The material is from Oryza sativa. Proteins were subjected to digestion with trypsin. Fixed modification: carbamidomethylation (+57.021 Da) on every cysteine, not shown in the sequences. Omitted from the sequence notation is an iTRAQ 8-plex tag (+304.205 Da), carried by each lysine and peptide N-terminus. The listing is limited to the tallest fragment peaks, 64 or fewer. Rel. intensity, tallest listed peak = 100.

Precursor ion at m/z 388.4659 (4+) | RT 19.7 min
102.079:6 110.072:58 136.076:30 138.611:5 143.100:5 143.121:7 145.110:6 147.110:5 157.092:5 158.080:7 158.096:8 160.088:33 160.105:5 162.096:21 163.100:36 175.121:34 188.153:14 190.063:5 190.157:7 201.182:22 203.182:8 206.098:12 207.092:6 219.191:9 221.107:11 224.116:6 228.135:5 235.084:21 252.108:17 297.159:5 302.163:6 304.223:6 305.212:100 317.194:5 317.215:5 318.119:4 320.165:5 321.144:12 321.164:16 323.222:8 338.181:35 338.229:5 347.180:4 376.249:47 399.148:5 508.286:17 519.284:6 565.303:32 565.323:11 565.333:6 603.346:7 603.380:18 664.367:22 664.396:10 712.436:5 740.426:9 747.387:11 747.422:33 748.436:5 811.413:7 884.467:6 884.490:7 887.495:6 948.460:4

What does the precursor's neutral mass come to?
1549.834 Da [(m/z − 1.00728) × 4].

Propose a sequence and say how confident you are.
ALNHM(ox)VGGIYR, 0.98

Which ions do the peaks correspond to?
m/z 110.072: immonium H
m/z 136.076: immonium Y
m/z 175.121: y1
m/z 228.135: int GGI
m/z 305.212: whole tag
m/z 338.181: y2
m/z 376.249: b1
m/z 508.286: y4
m/z 565.303: y5
m/z 603.380: b3
m/z 664.367: y6
m/z 712.436: a4
m/z 740.426: b4
m/z 811.413: y7
m/z 884.467: y8-CH4SO
m/z 948.460: y8

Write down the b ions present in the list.
b1, b3 and b4.

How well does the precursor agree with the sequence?
The error is +0.2 ppm relative to the theoretical m/z of 388.4658.

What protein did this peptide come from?
Seed allergenic protein RAG2 (RAG2, Q01882), residues 97 to 107; the same sequence is also encoded elsewhere (other genes: 5).

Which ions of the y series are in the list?
y1, y2, y4, y5, y6, y7 and y8.